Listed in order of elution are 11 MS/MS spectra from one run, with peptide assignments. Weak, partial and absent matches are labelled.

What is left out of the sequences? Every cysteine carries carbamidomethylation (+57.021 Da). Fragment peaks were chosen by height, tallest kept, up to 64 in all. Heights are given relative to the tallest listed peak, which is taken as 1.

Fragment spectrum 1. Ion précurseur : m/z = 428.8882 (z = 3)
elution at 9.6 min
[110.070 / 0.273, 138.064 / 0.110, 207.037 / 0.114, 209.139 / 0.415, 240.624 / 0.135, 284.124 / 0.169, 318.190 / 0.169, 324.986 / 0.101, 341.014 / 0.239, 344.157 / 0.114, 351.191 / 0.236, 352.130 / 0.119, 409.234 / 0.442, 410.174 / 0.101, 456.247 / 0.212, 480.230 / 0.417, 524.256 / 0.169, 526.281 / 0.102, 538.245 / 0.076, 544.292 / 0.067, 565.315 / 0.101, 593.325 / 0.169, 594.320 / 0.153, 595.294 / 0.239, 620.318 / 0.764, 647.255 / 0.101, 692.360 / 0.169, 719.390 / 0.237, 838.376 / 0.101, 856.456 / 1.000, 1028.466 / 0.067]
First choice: GRHELPADHPR, 0.95
Chemical formula: C54H85N21O16; Calculated monoisotopic mass: 1283.6483 Da; Matched intensity: 35%; Bond coverage: 6 of 10; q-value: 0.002; Stretches of unproven order: G1-H3, H9-R11
Fragment assignments: 110.070 immonium H | 240.624 b4++ | 284.124 internal PAD | 351.191 b3 | 409.234 y3 | 480.230 b4 | 524.256 y4 | 593.325 b5 | 595.294 y5 | 692.360 y6

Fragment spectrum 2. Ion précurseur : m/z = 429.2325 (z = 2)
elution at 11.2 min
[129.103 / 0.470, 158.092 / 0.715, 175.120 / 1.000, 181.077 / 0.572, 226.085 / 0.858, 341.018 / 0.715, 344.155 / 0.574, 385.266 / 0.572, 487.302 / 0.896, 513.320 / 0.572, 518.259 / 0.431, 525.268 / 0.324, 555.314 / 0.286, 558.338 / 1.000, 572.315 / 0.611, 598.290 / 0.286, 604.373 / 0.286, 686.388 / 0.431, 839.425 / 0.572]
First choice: GNQAAAGLR, 0.95
Chemical formula: C34H60N14O12; Calculated monoisotopic mass: 856.4515 Da; Matched intensity: 36%; Bond coverage: 4 of 8; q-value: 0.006; Stretches of unproven order: G1-N2, A5-L8
Fragment assignments: 158.092 y1-NH3 | 175.120 y1 | 487.302 y5 | 558.338 y6 | 686.388 y7

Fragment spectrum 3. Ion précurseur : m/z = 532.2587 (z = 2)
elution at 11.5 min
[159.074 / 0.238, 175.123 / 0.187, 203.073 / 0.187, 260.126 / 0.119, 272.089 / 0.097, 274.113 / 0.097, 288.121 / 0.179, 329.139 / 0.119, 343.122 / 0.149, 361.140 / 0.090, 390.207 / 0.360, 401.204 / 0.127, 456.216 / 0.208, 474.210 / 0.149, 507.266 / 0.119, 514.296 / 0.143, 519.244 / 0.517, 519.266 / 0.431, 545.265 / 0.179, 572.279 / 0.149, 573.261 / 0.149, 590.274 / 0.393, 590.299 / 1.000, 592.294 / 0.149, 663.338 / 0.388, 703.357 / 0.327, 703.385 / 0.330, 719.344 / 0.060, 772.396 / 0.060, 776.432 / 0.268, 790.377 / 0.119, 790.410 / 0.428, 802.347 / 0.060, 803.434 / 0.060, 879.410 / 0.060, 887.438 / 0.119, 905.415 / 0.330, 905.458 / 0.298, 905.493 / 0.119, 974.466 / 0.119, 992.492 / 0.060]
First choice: not identified

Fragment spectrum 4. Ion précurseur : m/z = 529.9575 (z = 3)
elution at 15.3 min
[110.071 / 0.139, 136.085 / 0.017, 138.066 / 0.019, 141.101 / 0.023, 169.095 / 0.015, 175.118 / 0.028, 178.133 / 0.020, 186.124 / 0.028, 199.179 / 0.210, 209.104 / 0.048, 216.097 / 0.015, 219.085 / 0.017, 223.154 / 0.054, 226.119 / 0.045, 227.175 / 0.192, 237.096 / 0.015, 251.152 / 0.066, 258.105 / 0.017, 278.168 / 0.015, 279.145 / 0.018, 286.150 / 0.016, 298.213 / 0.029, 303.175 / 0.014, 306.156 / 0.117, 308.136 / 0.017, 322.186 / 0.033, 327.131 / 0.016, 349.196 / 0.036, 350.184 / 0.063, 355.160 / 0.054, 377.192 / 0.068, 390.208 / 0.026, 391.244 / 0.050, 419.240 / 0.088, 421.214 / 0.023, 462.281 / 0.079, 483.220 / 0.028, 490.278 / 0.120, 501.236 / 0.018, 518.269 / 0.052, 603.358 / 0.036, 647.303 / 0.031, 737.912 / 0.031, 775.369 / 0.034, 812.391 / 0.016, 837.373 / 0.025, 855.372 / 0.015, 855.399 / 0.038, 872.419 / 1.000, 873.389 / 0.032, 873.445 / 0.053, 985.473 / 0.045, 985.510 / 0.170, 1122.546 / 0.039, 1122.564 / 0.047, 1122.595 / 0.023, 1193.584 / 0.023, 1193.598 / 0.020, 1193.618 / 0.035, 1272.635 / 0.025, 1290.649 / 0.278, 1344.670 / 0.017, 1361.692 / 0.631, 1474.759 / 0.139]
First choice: no peptide assigned

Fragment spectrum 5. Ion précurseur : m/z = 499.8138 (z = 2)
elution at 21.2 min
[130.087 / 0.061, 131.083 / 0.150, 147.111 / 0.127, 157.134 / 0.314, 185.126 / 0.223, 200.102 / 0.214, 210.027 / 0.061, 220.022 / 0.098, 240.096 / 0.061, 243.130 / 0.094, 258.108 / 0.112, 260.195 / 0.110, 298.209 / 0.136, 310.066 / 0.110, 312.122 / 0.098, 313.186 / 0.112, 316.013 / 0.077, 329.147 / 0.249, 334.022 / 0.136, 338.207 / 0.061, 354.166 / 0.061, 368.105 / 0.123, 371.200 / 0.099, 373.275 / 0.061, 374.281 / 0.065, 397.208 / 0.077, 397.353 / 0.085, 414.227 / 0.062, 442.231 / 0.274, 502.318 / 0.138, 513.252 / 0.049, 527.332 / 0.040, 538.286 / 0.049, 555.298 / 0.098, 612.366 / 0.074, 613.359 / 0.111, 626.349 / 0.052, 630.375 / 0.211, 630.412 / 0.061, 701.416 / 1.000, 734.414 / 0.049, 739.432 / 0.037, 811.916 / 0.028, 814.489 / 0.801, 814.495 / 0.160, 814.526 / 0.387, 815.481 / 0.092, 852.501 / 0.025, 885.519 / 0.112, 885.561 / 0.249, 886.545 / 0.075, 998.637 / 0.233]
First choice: unassigned

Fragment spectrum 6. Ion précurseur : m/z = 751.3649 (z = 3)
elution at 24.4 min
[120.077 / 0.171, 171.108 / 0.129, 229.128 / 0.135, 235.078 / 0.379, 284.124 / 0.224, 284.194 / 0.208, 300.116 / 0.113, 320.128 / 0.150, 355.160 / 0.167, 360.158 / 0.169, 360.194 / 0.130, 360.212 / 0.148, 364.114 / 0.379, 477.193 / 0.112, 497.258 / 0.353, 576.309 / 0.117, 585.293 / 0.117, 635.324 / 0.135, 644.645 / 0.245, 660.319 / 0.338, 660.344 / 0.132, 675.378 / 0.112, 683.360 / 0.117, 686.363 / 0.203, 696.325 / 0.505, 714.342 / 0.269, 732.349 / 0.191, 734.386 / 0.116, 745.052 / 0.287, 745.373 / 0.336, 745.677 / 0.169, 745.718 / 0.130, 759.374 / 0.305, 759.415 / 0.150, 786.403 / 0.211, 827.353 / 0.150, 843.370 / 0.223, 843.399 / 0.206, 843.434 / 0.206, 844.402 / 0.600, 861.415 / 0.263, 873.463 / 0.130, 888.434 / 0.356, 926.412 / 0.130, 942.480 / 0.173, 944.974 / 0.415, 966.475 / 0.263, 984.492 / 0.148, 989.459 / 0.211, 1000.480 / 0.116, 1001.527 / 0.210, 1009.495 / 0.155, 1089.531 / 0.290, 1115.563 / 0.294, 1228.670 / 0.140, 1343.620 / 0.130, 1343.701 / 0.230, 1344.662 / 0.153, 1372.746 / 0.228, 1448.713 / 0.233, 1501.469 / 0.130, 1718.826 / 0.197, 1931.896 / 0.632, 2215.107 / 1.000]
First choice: M(ox)SELGFDIDLNELVYHGQR, 0.90
Chemical formula: C98H150N26O33S; Calculated monoisotopic mass: 2251.0579 Da; Matched intensity: 42%; Bond coverage: 13 of 18; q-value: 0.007; Stretches of unproven order: M1-S2, D7-I8, E12-L13, G17-R19
Fragment assignments: 235.078 b2 | 300.116 b3-CH4SO | 320.128 internal GFD | 360.194 y3 | 364.114 b3 | 477.193 b4 | 497.258 y4 | 660.319 y5 | 745.373 parent-H2O+++ | 745.677 parent-NH3+++ | 745.718 parent-H2O+++ M+1 | 759.374 y6 | 786.403 y13++ | 888.434 y15++ | 944.974 y16++ | 966.475 b17-H2O++ | 984.492 y8-NH3 | 1000.480 y17-H2O++ | 1001.527 y8 | 1009.495 y17++ | 1115.563 y9 | 1228.670 y10 | 1343.701 y11 | 1718.826 y14 | 1931.896 b17-H2O

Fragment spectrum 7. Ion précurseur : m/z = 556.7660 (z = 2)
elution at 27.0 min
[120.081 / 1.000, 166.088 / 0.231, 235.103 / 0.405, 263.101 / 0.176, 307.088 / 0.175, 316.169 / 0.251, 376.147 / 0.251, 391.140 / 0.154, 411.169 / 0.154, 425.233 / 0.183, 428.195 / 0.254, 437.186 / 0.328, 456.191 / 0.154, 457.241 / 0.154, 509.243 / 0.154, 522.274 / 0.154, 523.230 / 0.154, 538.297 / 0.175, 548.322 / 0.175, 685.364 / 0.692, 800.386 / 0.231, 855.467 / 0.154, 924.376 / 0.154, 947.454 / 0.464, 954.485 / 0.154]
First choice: no reliable match

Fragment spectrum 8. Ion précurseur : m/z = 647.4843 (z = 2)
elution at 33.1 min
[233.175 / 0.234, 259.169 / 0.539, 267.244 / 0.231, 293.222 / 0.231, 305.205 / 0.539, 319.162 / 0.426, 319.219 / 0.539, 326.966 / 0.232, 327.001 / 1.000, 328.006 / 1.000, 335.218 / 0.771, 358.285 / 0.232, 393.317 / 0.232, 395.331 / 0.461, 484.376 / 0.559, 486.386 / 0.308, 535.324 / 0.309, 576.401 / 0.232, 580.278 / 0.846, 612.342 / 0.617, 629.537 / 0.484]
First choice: unassigned

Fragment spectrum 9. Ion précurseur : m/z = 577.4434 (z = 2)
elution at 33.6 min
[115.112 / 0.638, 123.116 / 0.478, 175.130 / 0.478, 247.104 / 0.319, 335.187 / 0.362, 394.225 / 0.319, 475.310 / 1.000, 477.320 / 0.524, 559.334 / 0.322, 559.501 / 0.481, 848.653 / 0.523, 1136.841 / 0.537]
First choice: not identified

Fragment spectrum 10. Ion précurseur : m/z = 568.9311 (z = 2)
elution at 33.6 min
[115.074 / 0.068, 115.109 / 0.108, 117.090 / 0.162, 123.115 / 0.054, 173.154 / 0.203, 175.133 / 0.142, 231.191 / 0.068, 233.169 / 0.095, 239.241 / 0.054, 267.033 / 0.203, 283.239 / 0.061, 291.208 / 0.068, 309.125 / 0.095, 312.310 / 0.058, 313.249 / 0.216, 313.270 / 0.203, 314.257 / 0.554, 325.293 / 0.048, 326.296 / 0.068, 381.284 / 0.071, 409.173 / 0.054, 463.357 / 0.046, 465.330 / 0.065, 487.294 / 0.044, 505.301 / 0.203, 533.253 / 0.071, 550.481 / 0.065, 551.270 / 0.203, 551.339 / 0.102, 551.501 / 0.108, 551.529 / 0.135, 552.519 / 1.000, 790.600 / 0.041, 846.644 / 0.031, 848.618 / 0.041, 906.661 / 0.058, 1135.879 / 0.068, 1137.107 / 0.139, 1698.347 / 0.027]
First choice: unidentified

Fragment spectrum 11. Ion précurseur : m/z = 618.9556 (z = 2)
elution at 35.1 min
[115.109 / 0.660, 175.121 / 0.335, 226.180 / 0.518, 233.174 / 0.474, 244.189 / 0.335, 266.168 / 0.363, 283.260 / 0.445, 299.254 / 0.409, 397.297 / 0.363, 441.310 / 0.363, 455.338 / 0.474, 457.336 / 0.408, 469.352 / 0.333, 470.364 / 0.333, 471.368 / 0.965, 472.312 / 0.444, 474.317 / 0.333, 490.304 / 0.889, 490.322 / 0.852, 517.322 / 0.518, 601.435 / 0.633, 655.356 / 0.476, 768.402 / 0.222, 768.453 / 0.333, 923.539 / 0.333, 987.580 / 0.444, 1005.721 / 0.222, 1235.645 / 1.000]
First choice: no reliable match

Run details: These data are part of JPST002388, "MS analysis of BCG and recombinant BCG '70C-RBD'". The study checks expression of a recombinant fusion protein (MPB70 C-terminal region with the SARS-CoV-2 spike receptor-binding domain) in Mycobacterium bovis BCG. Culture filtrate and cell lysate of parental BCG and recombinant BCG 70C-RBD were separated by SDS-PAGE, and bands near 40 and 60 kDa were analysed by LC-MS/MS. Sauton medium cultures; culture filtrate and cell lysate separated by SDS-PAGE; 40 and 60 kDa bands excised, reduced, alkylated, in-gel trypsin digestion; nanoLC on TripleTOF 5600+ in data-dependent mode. The sample: organism: Mycobacterium bovis BCG; medium: Sauton medium; extract: SDS-PAGE gel band, in-gel trypsin digest. Protease for the digest: trypsin. The mass spectrometer used for acquisition was TripleTOF 5600.